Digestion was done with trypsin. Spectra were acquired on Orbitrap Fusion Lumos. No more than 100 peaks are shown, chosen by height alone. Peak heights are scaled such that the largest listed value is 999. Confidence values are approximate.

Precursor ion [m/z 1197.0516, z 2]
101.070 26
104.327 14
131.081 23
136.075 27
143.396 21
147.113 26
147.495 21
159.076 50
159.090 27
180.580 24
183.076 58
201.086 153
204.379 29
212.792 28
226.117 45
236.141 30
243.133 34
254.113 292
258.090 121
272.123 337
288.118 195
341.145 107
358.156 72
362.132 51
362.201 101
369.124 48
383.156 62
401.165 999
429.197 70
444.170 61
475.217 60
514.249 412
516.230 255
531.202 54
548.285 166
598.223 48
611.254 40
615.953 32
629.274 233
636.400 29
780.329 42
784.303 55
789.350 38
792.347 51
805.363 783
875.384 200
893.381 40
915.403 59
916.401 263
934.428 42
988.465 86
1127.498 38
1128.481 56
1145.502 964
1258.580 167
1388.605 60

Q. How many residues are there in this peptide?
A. 20 residues.

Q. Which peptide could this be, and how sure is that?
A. (ac)-ASAELDYTIEIPDQPC(cam)WSQK
Probability: 0.99

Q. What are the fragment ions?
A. 101.070 immonium Q | 131.081 internal SA-CO | 136.075 immonium Y | 147.113 y1 | 159.076 internal SA | 159.090 immonium W | 183.076 b2-H2O | 201.086 b2 | 226.117 internal QP | 243.133 internal EL | 254.113 b3-H2O | 258.090 internal PC(cam) | 272.123 b3 | 288.118 internal SAE | 341.145 internal PDQ | 362.201 y3 | 383.156 b4-H2O | 401.165 b4 | 429.197 internal AELD | 444.170 internal PC(cam)W | 514.249 b5 | 531.202 internal PC(cam)WS | 548.285 y4 | 598.223 internal PDQPC(cam) | 629.274 b6 | 784.303 internal PDQPC(cam)W | 792.347 b7 | 805.363 y6 | 875.384 b8-H2O | 893.381 b8 | 915.403 y7-H2O | 916.401 y7-NH3 | 988.465 b9-H2O | 1127.498 y9-H2O | 1128.481 y9-NH3 | 1145.502 y9 | 1258.580 y10

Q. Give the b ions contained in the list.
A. b2, b3, b4, b5, b6, b7 and b8.

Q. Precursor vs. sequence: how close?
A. Using the theoretical m/z of 1197.0519, one obtains an error of -0.3 ppm.

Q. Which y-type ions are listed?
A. y1, y3, y4, y6, y9 and y10.